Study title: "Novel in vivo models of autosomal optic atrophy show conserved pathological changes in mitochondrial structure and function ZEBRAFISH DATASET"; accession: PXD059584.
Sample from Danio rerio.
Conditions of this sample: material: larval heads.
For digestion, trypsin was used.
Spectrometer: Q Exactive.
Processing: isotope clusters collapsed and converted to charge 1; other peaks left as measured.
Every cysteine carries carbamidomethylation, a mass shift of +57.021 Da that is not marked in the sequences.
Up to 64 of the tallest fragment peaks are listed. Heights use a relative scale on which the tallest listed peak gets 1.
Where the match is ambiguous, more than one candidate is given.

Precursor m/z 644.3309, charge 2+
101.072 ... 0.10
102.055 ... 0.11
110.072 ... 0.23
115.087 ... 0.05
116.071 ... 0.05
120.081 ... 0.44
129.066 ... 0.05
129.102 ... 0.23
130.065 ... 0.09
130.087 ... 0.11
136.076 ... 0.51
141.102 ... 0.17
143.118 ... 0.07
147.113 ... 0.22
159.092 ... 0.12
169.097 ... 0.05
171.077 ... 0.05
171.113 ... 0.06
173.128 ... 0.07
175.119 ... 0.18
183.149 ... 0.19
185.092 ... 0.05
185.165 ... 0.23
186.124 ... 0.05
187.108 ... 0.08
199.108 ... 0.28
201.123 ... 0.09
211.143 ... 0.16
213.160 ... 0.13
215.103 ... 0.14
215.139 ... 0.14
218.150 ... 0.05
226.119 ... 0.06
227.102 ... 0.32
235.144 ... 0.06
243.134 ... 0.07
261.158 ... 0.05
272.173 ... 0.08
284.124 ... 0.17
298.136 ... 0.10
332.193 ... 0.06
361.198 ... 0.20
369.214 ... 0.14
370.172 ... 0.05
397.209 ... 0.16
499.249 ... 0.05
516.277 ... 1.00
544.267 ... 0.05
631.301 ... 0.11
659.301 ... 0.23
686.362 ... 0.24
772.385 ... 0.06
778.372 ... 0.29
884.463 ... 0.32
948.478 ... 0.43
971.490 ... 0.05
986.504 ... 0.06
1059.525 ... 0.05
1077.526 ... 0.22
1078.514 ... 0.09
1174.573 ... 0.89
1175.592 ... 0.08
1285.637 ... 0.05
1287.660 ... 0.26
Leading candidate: IPEGLFDPSNAK [99%]
Modified residues: none
Chemical formula: C58H90N14O19
Calculated mass: 1286.6507 Da
Precursor mass error: -2.7 ppm
Bond coverage: 10 of 11
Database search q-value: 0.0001
Source protein: Actin-like protein 6A (actl6a, A0A8M2BD91)
Observed mass: 1286.647 Da
Residues whose order the peaks leave open: P8-S9
Identified fragments: 102.055 -> imm E | 120.081 -> imm F | 129.102 -> y1-H2O | 130.087 -> y1-NH3 | 143.118 -> internal GL-CO | 147.113 -> y1 | 171.113 -> internal GL | 183.149 -> a2 | 185.092 -> internal PS | 199.108 -> internal PE-CO | 201.123 -> y2-NH3 | 211.143 -> b2 | 218.150 -> y2 | 227.102 -> internal PE | 261.158 -> internal LF | 284.124 -> internal PEG | 332.193 -> y3 | 369.214 -> a4 | 370.172 -> internal PSNA | 397.209 -> b4 | 499.249 -> y5-NH3 | 516.277 -> y5 | 631.301 -> y6 | 659.301 -> internal PEGLFD | 772.385 -> b7 | 778.372 -> y7 | 948.478 -> y9 | 1077.526 -> y10 | 1174.573 -> y11 | 1287.660 -> parent